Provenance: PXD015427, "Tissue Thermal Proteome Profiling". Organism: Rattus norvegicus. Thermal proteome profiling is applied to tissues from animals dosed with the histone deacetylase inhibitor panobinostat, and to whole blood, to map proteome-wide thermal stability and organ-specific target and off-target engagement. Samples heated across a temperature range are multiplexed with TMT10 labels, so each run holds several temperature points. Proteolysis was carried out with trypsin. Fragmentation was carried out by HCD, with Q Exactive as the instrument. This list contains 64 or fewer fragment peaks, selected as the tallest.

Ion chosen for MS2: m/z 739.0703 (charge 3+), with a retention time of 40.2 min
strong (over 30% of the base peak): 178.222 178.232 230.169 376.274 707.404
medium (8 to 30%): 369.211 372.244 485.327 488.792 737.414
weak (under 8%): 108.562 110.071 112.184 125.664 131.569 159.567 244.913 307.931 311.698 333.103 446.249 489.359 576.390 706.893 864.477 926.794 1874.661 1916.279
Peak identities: immonium H 110.07 | intact tag 230.17 | b4(2+) 311.70 | b5(2+) 369.21 | b2 372.24 | y1 376.27 | b7(2+) 446.25 | b3 485.33 | y2 489.36 | y3 576.39 | b5 737.41 | y5 864.48
Top candidate: [+229.1629]-AALHDPGLPSYC[+57.0215]QSLK[+229.1629]
Posterior probability: 99%
Mods: a TMT 6/10/11-plex tag on the N-terminus, carbamidomethylation on C12 and a TMT 6/10/11-plex tag on K16
Formula: C93[13C]8H161N23[15N]2O28S
Precursor mass error: +0.8 ppm
Explained intensity: 42%
Backbone bonds with an ion: 9 of 15
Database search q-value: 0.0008
From protein: Bromodomain adjacent to zinc finger domain, 2A (Baz2a, A0ABK0LBX1)
Location: 913-928
Protein's organism: Rattus norvegicus
Measured neutral mass: 2214.189 Da
Order taken from the database: A1-A2, P6-G7, L8-Y11, C12-Q13